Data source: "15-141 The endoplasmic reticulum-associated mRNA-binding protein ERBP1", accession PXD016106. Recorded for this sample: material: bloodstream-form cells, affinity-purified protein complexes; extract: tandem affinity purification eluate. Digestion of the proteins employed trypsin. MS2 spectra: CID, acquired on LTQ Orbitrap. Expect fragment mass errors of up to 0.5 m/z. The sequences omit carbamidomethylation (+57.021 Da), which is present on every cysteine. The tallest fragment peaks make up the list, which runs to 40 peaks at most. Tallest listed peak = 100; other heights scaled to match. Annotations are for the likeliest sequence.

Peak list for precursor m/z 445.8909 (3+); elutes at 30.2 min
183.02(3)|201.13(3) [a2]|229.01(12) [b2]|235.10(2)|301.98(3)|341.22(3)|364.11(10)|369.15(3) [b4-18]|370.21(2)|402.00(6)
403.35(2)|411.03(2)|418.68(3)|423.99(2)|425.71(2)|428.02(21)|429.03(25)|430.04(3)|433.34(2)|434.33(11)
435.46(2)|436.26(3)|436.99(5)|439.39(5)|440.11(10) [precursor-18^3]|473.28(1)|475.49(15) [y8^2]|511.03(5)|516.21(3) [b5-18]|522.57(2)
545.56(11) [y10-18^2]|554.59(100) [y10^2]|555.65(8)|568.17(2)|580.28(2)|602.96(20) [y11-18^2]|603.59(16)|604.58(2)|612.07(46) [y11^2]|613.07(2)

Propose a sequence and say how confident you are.
IDSAM(ox)AELEKGR, 99%

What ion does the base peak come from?
m/z 554.59 is assigned as y10^2, that is, the last 10 residues (SAMAELEKGR), charge 2+.

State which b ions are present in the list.
b2.